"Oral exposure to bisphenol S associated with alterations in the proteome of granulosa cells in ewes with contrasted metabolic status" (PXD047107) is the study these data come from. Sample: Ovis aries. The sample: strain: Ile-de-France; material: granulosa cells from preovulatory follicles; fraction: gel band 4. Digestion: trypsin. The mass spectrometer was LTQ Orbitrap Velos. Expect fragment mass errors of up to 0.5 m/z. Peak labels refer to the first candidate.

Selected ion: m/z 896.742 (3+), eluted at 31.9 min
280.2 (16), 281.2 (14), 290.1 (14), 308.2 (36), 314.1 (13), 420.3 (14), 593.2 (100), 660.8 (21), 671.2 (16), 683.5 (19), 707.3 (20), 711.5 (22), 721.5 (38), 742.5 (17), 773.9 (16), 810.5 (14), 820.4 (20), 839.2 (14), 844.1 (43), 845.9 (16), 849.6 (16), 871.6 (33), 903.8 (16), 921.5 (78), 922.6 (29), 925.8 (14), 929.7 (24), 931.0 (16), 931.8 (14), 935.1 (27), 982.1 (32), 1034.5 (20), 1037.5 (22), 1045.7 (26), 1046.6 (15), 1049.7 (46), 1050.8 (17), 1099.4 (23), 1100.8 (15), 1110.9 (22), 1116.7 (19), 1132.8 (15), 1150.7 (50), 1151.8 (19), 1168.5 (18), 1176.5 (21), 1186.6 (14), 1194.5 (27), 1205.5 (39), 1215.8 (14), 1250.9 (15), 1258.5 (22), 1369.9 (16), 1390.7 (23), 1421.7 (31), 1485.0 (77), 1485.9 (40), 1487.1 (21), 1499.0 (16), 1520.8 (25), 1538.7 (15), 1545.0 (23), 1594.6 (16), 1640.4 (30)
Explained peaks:
* 280.2 = y2
* 593.2 = y5
* 711.5 = b13-H2O(2+)
* 721.5 = y6
* 820.4 = b15(2+) or y7
* 921.5 = y8
* 922.6 = y8+i
* 931.8 = y17(2+)
* 935.1 = b17(2+)
* 1037.5 = a9
* 1045.7 = y19(2+)
* 1049.7 = y9
* 1050.8 = y9+i
* 1116.7 = y20-H2O(2+)
* 1150.7 = y10
* 1151.8 = y10+i
* 1176.5 = b10-H2O or y21(2+)
* 1194.5 = b10
* 1205.5 = b22(2+)
* 1421.7 = b13-H2O
* 1538.7 = b14
First choice: SSYTC[Carbamidomethyl]EVTHEGSTVTKTVKPSEC[Propionamide]S
Confidence: 40%
Other candidates: none found
Precursor neutral mass: 2687.204 Da